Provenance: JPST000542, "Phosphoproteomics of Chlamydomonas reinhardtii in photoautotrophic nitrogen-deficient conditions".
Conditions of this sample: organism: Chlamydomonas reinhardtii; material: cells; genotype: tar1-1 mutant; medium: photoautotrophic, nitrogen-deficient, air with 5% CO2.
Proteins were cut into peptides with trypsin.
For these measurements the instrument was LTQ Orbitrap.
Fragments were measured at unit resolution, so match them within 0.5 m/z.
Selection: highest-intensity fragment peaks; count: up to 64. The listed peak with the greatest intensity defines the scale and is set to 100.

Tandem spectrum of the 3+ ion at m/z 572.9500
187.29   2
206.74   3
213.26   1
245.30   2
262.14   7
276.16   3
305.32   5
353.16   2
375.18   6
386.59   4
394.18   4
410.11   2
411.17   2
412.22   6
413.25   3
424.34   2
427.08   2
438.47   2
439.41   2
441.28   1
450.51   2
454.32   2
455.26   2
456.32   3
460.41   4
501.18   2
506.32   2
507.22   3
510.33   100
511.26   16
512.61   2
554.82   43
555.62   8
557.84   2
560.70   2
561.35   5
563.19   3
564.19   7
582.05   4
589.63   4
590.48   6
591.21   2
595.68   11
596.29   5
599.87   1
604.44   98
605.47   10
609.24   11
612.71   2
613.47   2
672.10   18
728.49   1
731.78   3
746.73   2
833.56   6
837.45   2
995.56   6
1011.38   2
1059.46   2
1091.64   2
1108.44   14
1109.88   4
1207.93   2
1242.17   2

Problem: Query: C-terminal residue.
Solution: That is arginine (R).

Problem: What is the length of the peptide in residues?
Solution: 15 residues.

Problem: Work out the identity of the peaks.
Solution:
mz,ion
510.33,y4
609.24,y5 +V
305.32,y5^2
672.10,y12^2
262.14,b2 +FN
375.18,b3 +L
995.56,b9
1108.44,b10 +L
554.82,b10^2
604.44,b11^2 +V
412.22,y4-98
206.74,y4-98^2
1091.64,b10-17

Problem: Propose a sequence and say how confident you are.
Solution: FNLPPPDVDLVPAS[+79.9663]R
P(correct): 99%

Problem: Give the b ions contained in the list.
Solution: b2, b3, b9, b10 and b11.

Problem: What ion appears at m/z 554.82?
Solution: m/z 554.82 = b10^2; the first 10 residues (FNLPPPDVDL), charge 2+.

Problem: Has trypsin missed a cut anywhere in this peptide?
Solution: There are none.